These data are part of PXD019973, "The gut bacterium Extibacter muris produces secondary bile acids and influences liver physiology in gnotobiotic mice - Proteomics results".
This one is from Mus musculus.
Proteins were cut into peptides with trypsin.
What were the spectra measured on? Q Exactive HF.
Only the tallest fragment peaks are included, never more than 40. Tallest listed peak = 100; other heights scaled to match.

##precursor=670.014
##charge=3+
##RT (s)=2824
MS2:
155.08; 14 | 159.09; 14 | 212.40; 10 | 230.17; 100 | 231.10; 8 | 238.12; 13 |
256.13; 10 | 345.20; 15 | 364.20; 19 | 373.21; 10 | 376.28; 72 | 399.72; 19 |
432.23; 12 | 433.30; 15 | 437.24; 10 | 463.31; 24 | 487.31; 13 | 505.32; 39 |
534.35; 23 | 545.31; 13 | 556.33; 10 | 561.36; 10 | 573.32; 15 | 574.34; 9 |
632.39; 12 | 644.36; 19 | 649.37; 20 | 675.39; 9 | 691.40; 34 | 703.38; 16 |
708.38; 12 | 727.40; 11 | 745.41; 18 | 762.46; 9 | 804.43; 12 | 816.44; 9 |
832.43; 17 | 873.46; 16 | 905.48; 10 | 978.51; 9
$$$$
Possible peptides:
  ESK[+229.1629]EETPGTEWEK[+229.1629] | near certain, 99%
PTMs: a TMT 6/10/11-plex tag on K3 and a TMT 6/10/11-plex tag on K13
Elemental formula: C82[13C]8H140N18[15N]2O31
Monoisotopic mass: 2007.0202 Da
Matched intensity: 52%
Bonds covered: 7 of 12
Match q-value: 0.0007
Annotation: y1 (376.28), y2 (505.32), y3 (691.40), y6 (978.51), b3 (574.34), b4 (703.38), b5 (832.43), y2-H2O (487.31), b3-H2O (556.33), a4 (675.39), a5 (804.43), internal-TPG-H2O (238.12), internal-TPG (256.13), imm. W (159.09), tag ion (230.17)